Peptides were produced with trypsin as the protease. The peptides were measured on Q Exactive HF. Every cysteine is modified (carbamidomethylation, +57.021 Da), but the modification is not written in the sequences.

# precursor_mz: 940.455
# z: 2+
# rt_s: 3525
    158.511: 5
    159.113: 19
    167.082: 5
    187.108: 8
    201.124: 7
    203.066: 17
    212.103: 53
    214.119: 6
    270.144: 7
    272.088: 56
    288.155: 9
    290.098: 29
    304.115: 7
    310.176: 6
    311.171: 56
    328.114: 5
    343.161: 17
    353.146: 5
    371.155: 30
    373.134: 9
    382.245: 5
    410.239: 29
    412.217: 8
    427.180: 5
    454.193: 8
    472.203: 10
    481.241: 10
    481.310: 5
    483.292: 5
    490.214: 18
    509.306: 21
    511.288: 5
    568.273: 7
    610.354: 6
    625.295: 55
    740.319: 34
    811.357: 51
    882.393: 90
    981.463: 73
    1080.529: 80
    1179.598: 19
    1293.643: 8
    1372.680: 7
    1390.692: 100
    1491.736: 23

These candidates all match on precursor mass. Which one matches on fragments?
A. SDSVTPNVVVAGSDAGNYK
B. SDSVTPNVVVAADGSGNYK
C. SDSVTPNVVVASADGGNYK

SDSVTPNVVVAADGSGNYK, listed as B. Matches among the b and y ions: 13 for A, 16 for B and 13 for C.

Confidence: 99%
Annotated peaks: int SV-CO (159.113), int SV (187.108), int VT (201.124), b2 (203.066), int PN (212.103), int NV (214.119), int SVT-H2O (270.144), b3-H2O (272.088), int SVT (288.155), b3 (290.098), y2 (310.176), int PNV (311.171), b4-H2O (371.155), int PNVV (410.239), int VTPN (412.217), b5-H2O (472.203), y4 (481.241), b5 (490.214), int PNVVV (509.306), y5 (568.273), y6 (625.295), y7 (740.319), y8 (811.357), y9 (882.393), y10 (981.463), y11 (1080.529), y12 (1179.598), y13 (1293.643), y14-H2O (1372.680), y14 (1390.692), y15 (1491.736)